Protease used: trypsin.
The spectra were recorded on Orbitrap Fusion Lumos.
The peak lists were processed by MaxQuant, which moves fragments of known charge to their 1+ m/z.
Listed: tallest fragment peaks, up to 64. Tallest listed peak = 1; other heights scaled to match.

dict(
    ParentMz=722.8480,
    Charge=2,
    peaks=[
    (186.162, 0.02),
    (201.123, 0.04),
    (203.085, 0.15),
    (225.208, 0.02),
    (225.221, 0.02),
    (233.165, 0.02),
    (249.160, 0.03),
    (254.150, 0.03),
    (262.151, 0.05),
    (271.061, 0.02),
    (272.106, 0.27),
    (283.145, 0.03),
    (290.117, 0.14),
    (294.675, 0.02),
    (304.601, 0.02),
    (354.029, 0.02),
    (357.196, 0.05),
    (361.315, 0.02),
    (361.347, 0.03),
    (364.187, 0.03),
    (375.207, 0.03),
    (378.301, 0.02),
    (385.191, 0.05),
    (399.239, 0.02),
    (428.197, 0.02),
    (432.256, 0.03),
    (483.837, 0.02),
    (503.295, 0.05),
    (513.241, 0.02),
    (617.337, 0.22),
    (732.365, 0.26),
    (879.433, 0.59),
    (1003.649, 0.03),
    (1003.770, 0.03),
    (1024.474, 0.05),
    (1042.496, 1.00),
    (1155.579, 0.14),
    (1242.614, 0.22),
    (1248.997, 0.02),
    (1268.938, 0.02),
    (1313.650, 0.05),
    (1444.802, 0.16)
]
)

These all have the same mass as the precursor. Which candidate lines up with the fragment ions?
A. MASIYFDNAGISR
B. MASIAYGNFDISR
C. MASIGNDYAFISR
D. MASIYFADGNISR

Answer: A

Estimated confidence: 0.99
Identified fragments:
201.123  int SI
203.085  b2
262.151  y2
272.106  b3-H2O
290.117  b3
364.187  int SIY
385.191  b4-H2O
432.256  y4
503.295  y5
513.241  y9-NH3²⁺
617.337  y6
732.365  y7
879.433  y8
1042.496  y9
1155.579  y10
1242.614  y11
1313.650  y12